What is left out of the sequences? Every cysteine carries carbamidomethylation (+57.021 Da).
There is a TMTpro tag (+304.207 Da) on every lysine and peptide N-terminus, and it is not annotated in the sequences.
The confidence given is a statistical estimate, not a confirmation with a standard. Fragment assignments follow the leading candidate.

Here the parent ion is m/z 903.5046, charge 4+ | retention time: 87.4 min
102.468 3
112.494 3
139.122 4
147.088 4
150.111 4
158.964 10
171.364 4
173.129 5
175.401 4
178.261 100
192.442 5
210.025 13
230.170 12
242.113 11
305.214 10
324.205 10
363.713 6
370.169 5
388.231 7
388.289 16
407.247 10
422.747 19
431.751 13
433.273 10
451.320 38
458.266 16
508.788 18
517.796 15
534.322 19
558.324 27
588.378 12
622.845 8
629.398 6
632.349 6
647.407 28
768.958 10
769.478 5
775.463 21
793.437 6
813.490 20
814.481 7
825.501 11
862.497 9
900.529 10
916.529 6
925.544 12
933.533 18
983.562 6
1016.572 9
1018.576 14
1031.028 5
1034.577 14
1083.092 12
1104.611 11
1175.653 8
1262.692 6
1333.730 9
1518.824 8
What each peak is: 451.320 y1, 588.378 y2, 813.490 y4, 407.247 y4 2+, 900.529 y5, 1104.611 y7, 768.958 y8 2+, 825.501 y9 2+, 925.544 y11 2+, 1018.576 y13 2+, 1083.092 y14 2+, 433.273 b1, 534.322 b2, 647.407 b3, 775.463 b4, 862.497 b5, 933.533 b6, 1034.577 b7, 1262.692 b9, 1333.730 b10, 916.529 y11-H2O 2+, 629.398 b3-H2O, 1016.572 b7-H2O, 305.214 tag ion
Peptide call: QTLQSATVEAIEADEAIKGFSPQHK 99%
Modifications: only the fixed ones | Monoisotopic mass: 3609.9824 Da | Mass error: +1.9 ppm | Matched intensity: 45% | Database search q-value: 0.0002 | From protein: Protein phosphatase 3 catalytic subunit alpha (Ppp3ca, P63328) | Location: 442-466 | Organism: Mus musculus

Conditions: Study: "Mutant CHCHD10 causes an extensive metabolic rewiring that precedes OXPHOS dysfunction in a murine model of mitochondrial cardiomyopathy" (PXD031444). Sampled organism(s): Mus musculus. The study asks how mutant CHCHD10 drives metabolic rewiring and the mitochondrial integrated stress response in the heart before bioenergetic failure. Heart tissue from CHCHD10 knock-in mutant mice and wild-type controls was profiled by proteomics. Experimental condition: material: heart. Proteolysis was carried out with trypsin. Measured on Orbitrap Fusion Lumos (HCD).